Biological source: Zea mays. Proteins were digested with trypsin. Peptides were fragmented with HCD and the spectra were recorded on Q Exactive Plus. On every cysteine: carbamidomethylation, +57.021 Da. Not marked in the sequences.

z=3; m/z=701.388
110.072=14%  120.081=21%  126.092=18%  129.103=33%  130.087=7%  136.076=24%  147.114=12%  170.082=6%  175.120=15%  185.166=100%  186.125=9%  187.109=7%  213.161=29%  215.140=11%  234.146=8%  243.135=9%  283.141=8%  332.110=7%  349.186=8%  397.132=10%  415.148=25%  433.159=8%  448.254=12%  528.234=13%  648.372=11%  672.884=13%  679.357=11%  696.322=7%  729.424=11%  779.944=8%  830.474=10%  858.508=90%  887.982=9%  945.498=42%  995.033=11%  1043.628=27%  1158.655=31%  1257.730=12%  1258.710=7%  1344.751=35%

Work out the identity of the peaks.
y1 +R 175.120
y3 +SS 349.186
y4 +V 448.254
y6 +TV 648.372
y8 +PI 858.508
y10 +GK 1043.628
y11 +D 1158.655
y12 +V 1257.730
y13 +S 1344.751
y13++ 672.884
y14++ +I 729.424
y15++ +T 779.944
y16++ +T 830.474
y17++ +D 887.982
y18++ +D 945.498
y19++ +V 995.033
b2 +IV 213.161
a2 185.166
internal GK 186.125
internal SV 187.109
internal TI 215.140
internal DDT 332.110
internal DDTT 433.159

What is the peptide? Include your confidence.
IVDDTTISVDGKPITVVSSR (0.99)